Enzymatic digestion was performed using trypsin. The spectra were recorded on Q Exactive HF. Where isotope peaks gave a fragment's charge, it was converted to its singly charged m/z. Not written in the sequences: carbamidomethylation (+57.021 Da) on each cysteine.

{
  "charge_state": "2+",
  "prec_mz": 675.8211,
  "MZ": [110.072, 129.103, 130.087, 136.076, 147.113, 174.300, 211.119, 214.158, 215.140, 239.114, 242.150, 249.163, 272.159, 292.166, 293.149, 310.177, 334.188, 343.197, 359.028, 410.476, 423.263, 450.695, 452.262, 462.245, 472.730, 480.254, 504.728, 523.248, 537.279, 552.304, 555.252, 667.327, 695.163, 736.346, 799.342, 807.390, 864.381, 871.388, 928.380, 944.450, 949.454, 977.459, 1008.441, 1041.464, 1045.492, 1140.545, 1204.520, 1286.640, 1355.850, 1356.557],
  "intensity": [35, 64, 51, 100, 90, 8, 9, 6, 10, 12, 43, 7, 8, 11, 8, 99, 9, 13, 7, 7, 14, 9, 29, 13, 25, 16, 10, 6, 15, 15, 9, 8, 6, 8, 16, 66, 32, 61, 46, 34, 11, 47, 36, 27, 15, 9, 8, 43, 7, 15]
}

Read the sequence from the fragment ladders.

The precursor ion (m/z 675.8211, charge 2+) has a neutral mass of 1349.628 Da.

y series, read from the C-terminus, beginning at water plus a proton (19.018):
y1 147.113: +128.095 = K
y2 310.177: +163.064 = Y
y3 423.263: +113.086 = L/I
y4 552.304: +129.041 = E
y5 667.327: +115.023 = D
y7 871.388: +204.061 = maybe G + M(+15.99); order not shown
y8 1008.441: +137.053 = H
Between the last y ion and the whole peptide (MH+): 342.19 = maybe R + W; order not shown

Start at 1.007 (a proton) and follow the b series from the N-terminus:
b? 242.150: +241.143 = maybe L/I + Q; order not shown
b? 343.197: +101.047 = T
b? 480.254: +137.057 = H
b? 537.279: +57.025 = G
b? 799.342: +262.063 = maybe D + M(+15.99), or M + M; order not shown
b? 928.380: +129.038 = E
b? 1041.464: +113.084 = L/I
b? 1204.520: +163.056 = Y
How far from the last b ion to MH+ minus water? 128.10 = K

Across the two ladders, b 537.279 to the complement of y 667.327: 147.04 = M(+15.99)

Putting the steps together: <gap 241.143>THGM(ox)DELYK. This is not a full sequence. Each L may be isoleucine.

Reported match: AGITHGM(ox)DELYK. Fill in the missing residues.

241.143 = AGI (calculated 241.143)
Whole peptide: calculated 1349.629 Da, measured 1349.628.

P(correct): 99%
Ions assigned: 136.076 Y immonium | 310.177 y2 | 147.113 y1 | 807.390 y7-CH4SO | 129.103 y1-H2O | 871.388 y7 | 130.087 y1-NH3 | 928.380 b9 | 242.150 b3 | 1008.441 y8 | 110.072 H immonium | 944.450 y8-CH4SO | 864.381 b9-CH4SO | 452.262 a5 | 1041.464 b10 | 472.730 y8-CH4SO^2+ | 799.342 b8 | 480.254 b5 | 537.279 b6 | 552.304 y4 | 1045.492 y9-CH4SO | 423.263 y3 | 343.197 b4 | 462.245 b5-H2O | 239.114 int(TH) | 292.166 y2-H2O | 504.728 y8^2+ | 215.140 int(IT) | 555.252 y9^2+ | 211.119 int(TH-CO) | 667.327 y5 | 1204.520 b11 | 272.159 int(GIT) | 293.149 y2-NH3 | 523.248 y9-CH4SO^2+ | 214.158 a3